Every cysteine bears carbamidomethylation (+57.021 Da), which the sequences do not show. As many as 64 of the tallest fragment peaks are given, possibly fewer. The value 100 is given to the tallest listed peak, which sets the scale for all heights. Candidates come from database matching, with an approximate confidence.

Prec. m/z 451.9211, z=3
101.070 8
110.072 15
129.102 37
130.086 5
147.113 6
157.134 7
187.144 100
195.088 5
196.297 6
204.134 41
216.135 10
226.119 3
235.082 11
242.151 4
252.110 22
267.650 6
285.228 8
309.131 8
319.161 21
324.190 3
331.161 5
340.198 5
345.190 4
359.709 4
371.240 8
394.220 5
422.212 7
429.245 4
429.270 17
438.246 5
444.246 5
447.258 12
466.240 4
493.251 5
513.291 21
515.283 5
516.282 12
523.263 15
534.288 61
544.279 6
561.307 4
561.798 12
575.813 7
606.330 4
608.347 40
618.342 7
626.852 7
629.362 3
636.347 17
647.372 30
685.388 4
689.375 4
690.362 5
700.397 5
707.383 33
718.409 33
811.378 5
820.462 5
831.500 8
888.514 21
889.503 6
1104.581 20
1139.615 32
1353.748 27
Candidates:
- TLNHGIALSKDGK (confidence 0.99)
Modifications: none
Cleavages seen: 12 of 12
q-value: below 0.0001
Source protein: Pyrroloquinoline quinone-dependent pyranose dehydrogenase beta-propeller domain-containing protein (SMACR_09305, A0A8S8ZWW0)
Taxon: Sordaria macrospora
Measured neutral mass: 1352.741 Da
Fragment matches:
mz,ion
187.14,a(2)
534.29,y(5)
204.13,y(2)
608.35,a(6)
129.10,y(1)-H2O
707.38,b(7)
718.41,y(7)
1139.62,y(11)
647.37,y(6)
1353.75,parent
252.11,int NH
888.51,y(9)
513.29,y(10)^2
319.16,y(3)
636.35,b(6)
110.07,immonium H
523.26,b(5)
447.26,y(4)
516.28,y(5)-H2O
561.80,y(11)-NH3^2
216.14,int SK
309.13,int NHG
831.50,y(8)
626.85,y(12)^2
575.81,b(11)^2
422.21,int LNHG
267.65,y(5)^2
147.11,y(1)
820.46,b(8)
690.36,b(7)-NH3
700.40,y(7)-H2O
444.25,int LSKD
130.09,y(1)-NH3
195.09,int HG
438.25,a(4)
331.16,int SKD
466.24,b(4)
689.38,b(7)-H2O
359.71,y(7)^2
242.15,int GIA
429.25,y(4)-H2O
345.19,b(7)-H2O^2
561.31,y(11)-H2O^2
629.36,y(6)-H2O
324.19,y(6)^2

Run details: The sample was taken from Sordaria macrospora. Sample details: strain: R19027 (wild type); genotype: wild type; genome: PRJNA391581; material: mycelium; time: 7 days; medium: BMM liquid medium; method: trypsin digestion, pH 8. Enzymatic digestion was performed using trypsin.